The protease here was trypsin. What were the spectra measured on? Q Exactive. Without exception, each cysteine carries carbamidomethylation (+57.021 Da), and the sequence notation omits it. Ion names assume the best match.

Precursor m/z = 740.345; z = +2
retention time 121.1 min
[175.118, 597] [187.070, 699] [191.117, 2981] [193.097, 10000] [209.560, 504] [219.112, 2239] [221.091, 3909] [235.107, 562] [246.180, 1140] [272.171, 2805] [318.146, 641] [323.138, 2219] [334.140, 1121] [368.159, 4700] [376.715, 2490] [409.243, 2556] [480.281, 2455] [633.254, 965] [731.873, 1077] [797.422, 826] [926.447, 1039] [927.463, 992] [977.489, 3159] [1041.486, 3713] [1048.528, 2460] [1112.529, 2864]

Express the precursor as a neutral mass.
1478.675 Da, the result of (m/z minus 1.00728) times 2.

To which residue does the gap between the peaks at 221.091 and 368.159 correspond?
Subtraction gives 147.068, which matches the residue mass of phenylalanine (F) (147.068).

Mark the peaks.
- a2, 193.097
- b3, 368.159
- b2, 221.091
- y9, 1041.486
- y9-CH4SO, 977.489
- internal FA-CO, 191.117
- y10, 1112.529
- y3, 409.243
- y10-CH4SO, 1048.528
- y4, 480.281
- internal FA, 219.112
- y2, 246.180
- internal FAD, 334.140
- y7, 797.422
- internal AD, 187.070
- internal GM[Oxidation]L, 318.146
- internal AY, 235.107

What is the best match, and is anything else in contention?
#1 GYFADEGM[Oxidation]LAYVK (confidence 99%)

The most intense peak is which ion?
m/z 193.097 is due to a2, that is, the first 2 residues (GY), charge 1+, minus CO.